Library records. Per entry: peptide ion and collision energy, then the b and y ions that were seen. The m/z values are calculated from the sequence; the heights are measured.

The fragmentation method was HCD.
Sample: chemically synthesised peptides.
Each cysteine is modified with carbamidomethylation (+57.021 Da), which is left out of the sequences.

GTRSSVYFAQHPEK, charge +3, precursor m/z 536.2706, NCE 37
(147.113,43) y1
(158.092,4) b3²⁺
(159.076,4) b2
(187.108,3) y3²⁺
(276.155,6) y2
(373.208,75) y3
(402.210,2) b4
(428.719,3) y7²⁺
(449.725,4) b8²⁺
(485.243,7) b9²⁺
(489.242,36) b5
(510.267,19) y4
(588.310,100) b6
(603.301,3) y10²⁺
(638.326,8) y5
(709.363,41) y6
(751.373,66) b7
(856.431,26) y7
(898.442,9) b8
(969.479,6) b9
(1019.495,6) y8
(1097.537,11) b10

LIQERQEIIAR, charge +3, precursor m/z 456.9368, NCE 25
(175.119,5) y1
(227.175,7) b2
(246.156,2) y2
(359.240,3) y3
(384.722,2) b6²⁺
(443.267,3) y7²⁺
(449.243,3) b7²⁺
(472.324,2) y4
(507.788,11) y8²⁺
(571.817,100) y9²⁺
(628.359,26) y10²⁺

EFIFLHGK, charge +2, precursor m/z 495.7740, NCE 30
(147.113,10) y1
(204.134,21) y2
(277.118,27) b2
(301.176,7) y5²⁺
(341.193,56) y3
(357.719,15) y6²⁺
(390.202,2) b3
(431.253,5) y7²⁺
(454.277,39) y4
(601.346,100) y5
(714.430,47) y6
(861.498,2) y7

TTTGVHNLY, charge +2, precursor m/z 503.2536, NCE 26
(182.081,39) y1
(203.103,43) b2
(295.165,6) y2
(356.175,4) b7²⁺
(402.206,8) y7²⁺
(412.717,3) b8²⁺
(452.730,4) y8²⁺
(546.267,13) y4
(597.299,2) b6
(645.336,2) y5
(702.357,25) y6
(711.342,8) b7
(803.405,100) y7
(824.426,17) b8
(904.452,8) y8

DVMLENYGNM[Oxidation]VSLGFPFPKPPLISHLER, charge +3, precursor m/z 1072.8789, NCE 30
(175.119,39) y1
(215.103,81) b2
(304.162,7) y2
(346.143,76) b3
(459.227,15) b4
(531.309,37) y9²⁺
(588.270,14) b5
(641.337,15) y5
(643.883,8) y11²⁺
(765.943,24) y13²⁺
(865.376,11) b7
(867.988,11) y15²⁺
(964.557,7) y8
(968.046,14) y17²⁺
(1061.610,100) y9
(1175.566,9) b21²⁺
(1176.630,10) y21²⁺
(1286.758,38) y11
(1530.879,29) y13